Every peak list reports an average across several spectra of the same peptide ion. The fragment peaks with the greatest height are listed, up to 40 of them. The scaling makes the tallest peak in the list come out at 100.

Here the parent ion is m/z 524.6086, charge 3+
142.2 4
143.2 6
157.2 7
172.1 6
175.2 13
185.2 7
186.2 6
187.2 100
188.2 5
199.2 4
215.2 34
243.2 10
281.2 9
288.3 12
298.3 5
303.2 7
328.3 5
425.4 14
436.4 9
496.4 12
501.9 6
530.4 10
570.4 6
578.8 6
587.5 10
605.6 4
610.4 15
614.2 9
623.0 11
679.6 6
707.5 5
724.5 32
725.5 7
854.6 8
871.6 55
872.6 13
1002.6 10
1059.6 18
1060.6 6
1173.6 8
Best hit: TLIANGMFNNAHIR [confident, 99%]
Calculated monoisotopic mass: 1570.8038 Da; Explained intensity: 83%; Bonds covered: 12 of 13
Annotated peaks:
187.2	a2
871.6	y7
215.2	b2
724.5	y6
1059.6	y9
610.4	y5
425.4	y3
175.2	y1
872.6	y7 isotope
496.4	y4
288.3	y2
623.0	y11 2+
530.4	y9 2+
587.5	y10 2+
1002.6	y8
436.4	y7 2+
1173.6	y10
854.6	y7-NH3
157.2	y1-H2O
725.5	y6 isotope
501.9	y8 2+
570.4	b6
1060.6	y9 isotope
679.6	y12 2+
328.3	b3
707.5	y6-NH3

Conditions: Sample: Zea mays. Fragmentation | HCD. Fragment masses are of low resolution, good to about 0.5 m/z.